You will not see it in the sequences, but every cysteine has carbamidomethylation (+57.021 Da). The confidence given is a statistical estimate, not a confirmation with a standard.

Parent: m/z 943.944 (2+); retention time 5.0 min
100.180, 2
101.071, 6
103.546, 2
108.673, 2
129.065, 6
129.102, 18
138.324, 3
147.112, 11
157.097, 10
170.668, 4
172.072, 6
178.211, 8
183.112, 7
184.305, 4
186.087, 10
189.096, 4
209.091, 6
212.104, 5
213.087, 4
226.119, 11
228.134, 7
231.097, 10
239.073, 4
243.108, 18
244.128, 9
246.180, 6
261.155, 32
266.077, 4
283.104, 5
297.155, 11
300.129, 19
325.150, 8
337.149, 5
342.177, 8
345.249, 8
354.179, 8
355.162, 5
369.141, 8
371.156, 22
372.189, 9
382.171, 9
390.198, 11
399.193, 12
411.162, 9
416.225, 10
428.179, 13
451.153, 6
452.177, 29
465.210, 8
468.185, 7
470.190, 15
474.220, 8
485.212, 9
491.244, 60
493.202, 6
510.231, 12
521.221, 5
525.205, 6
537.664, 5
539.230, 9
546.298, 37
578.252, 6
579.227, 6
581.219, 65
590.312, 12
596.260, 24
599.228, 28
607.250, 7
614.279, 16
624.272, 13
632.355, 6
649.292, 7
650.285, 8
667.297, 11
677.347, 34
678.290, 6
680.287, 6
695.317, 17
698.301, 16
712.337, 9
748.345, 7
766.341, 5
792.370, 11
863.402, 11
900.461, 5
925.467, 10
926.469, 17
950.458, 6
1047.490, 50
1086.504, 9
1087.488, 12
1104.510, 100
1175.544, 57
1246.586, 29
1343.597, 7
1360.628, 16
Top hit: VGANGQNAAGPSADSVTENK
Posterior probability: 99%
Mods: none; Theoretical neutral mass: 1885.8766 Da; Matched intensity: 58%; Backbone bonds with an ion: 17 of 19; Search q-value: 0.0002; Order not shown by the fragments: V1-G2, P11-S12
Interpreted peaks: y(1) = 147.11, y(2) = 261.16, y(3) = 390.20, y(4) = 491.24, y(5) = 590.31, y(6) = 677.35, y(7) = 792.37, y(8) = 863.40, y(10) = 1047.49, y(11) = 1104.51, y(12) = 1175.54, y(13) = 1246.59, y(14) = 1360.63, b(2) = 157.10, b(3) = 228.13, b(4) = 342.18, b(5) = 399.19, b(8) = 712.34, y(2)-NH3 = 244.13, y(3)-H2O = 372.19, y(4)-NH3 = 474.22, y(11)-H2O = 1086.50, y(11)-NH3 = 1087.49, y(14)-NH3 = 1343.60, b(4)-NH3 = 325.15, b(5)-NH3 = 382.17, b(6)-NH3 = 510.23, b(7)-NH3 = 624.27, b(8)-NH3 = 695.32, b(9)-NH3 = 766.34, a(2) = 129.10, GA internal = 129.07, NG internal = 172.07, AN internal = 186.09, TE-H2O internal = 213.09, AGP internal = 226.12, TE internal = 231.10, QN internal = 243.11, AAGP internal = 297.16, NGQ internal = 300.13, PSAD internal = 371.16, Imm-Q = 101.07

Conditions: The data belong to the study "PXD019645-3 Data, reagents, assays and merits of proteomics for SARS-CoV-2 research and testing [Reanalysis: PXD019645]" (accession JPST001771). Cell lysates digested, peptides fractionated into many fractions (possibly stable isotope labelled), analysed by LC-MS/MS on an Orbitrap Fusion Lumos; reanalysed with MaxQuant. Experimental condition: material: cells. Digest: trypsin. The data come from Orbitrap Fusion Lumos.